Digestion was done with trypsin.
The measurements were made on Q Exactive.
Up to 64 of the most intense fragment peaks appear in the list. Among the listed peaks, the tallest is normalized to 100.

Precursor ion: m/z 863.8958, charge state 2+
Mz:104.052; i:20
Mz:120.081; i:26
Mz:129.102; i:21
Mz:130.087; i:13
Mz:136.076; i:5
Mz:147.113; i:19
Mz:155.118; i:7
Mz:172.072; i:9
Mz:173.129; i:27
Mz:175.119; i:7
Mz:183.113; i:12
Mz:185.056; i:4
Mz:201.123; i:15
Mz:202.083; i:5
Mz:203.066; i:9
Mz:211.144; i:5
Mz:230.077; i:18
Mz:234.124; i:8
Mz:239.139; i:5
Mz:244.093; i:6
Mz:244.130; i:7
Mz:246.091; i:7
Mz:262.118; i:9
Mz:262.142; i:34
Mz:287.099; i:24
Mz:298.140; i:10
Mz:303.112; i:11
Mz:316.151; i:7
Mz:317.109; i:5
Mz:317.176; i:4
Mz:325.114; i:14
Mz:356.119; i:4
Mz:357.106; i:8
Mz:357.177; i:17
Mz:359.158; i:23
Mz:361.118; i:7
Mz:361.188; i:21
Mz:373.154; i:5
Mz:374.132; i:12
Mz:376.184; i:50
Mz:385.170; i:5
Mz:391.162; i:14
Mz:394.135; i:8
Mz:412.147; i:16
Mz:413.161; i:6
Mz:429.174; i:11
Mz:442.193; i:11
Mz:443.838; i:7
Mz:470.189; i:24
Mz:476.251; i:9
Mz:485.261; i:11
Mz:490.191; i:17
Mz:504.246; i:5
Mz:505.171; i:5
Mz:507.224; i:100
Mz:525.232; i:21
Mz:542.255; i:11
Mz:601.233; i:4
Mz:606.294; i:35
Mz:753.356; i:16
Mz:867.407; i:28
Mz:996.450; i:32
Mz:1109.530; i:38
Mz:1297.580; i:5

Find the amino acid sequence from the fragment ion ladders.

In neutral form, the 2+ precursor at m/z 863.8958 has a mass of 1725.777 Da.

y series read C-terminus first; origin at water plus a proton (19.018):
y1 147.113: +128.095 = K
y2 262.142: +115.029 = D
y3 376.184: +114.042 = N
y4 507.224: +131.040 = M
y5 606.294: +99.070 = V
y6 753.356: +147.062 = F
y7 867.407: +114.051 = N
y8 996.450: +129.043 = E
y9 1109.530: +113.080 = L/I
y11 1297.580: +188.050 = a gap that could be G + M
How far from the last y ion to MH+? 429.20 = a gap (residues unknown)

Reading from the N-terminal end, the b series starts at a proton (1.007):
b2 201.123: +200.116 = a gap that could be L/I + S, or T + V
b3 316.151: +115.028 = D

Given the precursor mass, the b ion at 316.151 and the y ion at 1297.580 break bonds that are 114.06 apart: N

From these steps alone: [200.116 Da]DN[188.050 Da]LENFVMNDK. Mass does not tell L from I, so L stands for either.

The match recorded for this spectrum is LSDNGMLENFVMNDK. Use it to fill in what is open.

Gap 200.116 -> LS (200.116)
Gap 188.050 -> GM (188.062)
Calculated mass 1725.770 Da; observed 1725.777 Da.

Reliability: almost certain
Peak annotations:
- y4, 507.224
- y3, 376.184
- y9, 1109.530
- y5, 606.294
- y2, 262.142
- y8, 996.450
- y7, 867.407
- a2, 173.129
- Imm-F, 120.081
- internal DNG, 287.099
- b5-NH3, 470.189
- y3-NH3, 359.158
- internal NFV, 361.188
- y1-H2O, 129.102
- Imm-M, 104.052
- y1, 147.113
- internal DN, 230.077
- y4-NH3, 490.191
- internal LEN, 357.177
- y6, 753.356
- b2, 201.123
- internal ENF, 391.162
- y1-NH3, 130.087
- internal SDNG, 374.132
- b2-H2O, 183.113
- internal NGM, 303.112
- b3-H2O, 298.140
- internal NG, 172.072
- internal SD, 203.066
- internal NF, 262.118
- internal NF-CO, 234.124
- internal MND, 361.118
- b3, 316.151
- y2-H2O, 244.130
- internal MN, 246.091
- internal EN, 244.093
- b4-NH3, 413.161
- internal ENF-H2O, 373.154
- internal SDN, 317.109
- internal DN-CO, 202.083
- internal LENF, 504.246
- y11, 1297.580
- internal SD-H2O, 185.056
- b6-NH3, 601.233